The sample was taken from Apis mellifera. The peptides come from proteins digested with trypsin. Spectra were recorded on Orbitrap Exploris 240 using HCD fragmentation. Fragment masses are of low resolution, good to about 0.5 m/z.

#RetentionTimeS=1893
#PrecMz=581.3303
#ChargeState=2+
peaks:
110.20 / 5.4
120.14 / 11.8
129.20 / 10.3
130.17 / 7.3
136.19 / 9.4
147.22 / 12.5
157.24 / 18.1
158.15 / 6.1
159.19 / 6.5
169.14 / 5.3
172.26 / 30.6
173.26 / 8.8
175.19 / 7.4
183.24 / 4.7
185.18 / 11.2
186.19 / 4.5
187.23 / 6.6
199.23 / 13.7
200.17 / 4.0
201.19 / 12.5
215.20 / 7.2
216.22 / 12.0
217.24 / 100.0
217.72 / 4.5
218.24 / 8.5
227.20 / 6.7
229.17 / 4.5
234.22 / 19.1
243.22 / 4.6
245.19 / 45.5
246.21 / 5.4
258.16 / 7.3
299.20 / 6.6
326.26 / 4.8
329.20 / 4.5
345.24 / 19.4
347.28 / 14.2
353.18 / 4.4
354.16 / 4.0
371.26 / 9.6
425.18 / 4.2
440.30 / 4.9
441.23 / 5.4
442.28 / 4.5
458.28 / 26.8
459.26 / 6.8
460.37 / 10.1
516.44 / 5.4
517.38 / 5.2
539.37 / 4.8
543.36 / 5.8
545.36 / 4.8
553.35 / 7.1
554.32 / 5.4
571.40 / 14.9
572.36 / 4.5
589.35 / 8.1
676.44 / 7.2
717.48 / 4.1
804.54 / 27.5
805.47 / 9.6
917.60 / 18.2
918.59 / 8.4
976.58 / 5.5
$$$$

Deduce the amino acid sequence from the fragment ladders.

The precursor, m/z 581.3303 with charge state 2+, has neutral mass 1160.646 Da.

The y series is read from the C-terminus and starts from water plus a proton (19.018):
y1 147.22: +128.20 = K/Q
y2 234.22: +87.00 = S
y3 347.28: +113.06 = L/I
y4 460.37: +113.09 = L/I
y5 589.35: +128.98 = E
y6 717.48: +128.13 = K/Q
y7 804.54: +87.06 = S
y8 917.60: +113.06 = L/I
Mass difference, last y ion to MH+: 244.05 = a gap that may be D + E, or F + P, or L/I + M, or M(+15.99) + P (this step gives no order)

Sequence with mass gaps: <244.05>LS(K/Q)ELLS(K/Q). L = Leu or Ile.

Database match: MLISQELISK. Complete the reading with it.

- ML: calculated 244.125, observed 244.05
Calculated mass 1160.647 Da; observed 1160.646 Da.

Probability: 99%
Ion assignments: 129.20 y1-H2O | 147.22 y1 | 216.22 y2-H2O | 217.24 a2 | 227.20 b2-H2O | 234.22 y2 | 245.19 b2 | 329.20 y3-H2O | 347.28 y3 | 460.37 y4 | 545.36 a5 | 571.40 y5-H2O | 589.35 y5 | 717.48 y6 | 804.54 y7 | 805.47 y7 isotope | 917.60 y8 | 918.59 y8 isotope